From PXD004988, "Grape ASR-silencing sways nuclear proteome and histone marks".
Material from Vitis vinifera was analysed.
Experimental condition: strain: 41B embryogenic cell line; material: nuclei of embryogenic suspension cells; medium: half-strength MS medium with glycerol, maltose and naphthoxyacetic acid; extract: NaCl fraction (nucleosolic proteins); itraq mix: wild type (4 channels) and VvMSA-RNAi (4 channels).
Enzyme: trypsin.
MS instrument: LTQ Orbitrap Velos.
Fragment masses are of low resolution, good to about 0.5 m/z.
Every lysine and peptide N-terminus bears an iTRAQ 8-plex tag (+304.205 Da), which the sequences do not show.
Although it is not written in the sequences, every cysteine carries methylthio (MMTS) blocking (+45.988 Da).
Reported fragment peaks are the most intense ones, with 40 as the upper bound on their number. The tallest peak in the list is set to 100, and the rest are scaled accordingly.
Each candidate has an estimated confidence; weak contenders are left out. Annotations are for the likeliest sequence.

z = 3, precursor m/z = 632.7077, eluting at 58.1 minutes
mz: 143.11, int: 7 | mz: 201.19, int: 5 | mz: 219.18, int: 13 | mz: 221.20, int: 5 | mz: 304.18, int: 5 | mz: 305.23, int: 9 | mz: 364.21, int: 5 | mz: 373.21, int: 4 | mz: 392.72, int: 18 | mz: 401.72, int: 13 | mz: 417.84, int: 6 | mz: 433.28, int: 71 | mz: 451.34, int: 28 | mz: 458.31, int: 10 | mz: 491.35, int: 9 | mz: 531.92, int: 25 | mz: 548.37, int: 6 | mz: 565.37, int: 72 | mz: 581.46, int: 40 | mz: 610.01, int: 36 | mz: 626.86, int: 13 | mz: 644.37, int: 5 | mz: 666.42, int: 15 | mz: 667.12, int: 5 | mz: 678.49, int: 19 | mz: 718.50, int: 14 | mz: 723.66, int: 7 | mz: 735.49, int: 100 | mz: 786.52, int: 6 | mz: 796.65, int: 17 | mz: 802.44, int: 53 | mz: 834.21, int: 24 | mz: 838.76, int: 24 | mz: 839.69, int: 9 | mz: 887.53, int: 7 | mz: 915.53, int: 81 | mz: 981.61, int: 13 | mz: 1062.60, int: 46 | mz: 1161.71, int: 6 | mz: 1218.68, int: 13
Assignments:
- 735.49: y4
- 915.53: b6
- 565.37: y2
- 433.28: b1
- 802.44: b5
- 1062.60: b7
- 581.46: b8 2+
- 610.01: b9 2+
- 451.34: y1
- 531.92: b7 2+
- 678.49: y3
- 666.42: b10 2+
- 718.50: y4-NH3
- 981.61: y6
- 401.72: b5 2+
- 1218.68: b9
- 458.31: b6 2+
- 491.35: y6 2+
- 887.53: a6
- 417.84: y5 2+
- 1161.71: b8
- 644.37: b3
- 373.21: b4 2+
Best match: QPNTGLFVGLNK
ID confidence: high
Molecular formula: C72[13C]14H142N22[15N]2O23
Intensity explained: 79%
Bond coverage: 10 of 11
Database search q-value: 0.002
Order taken from the database: P2-N3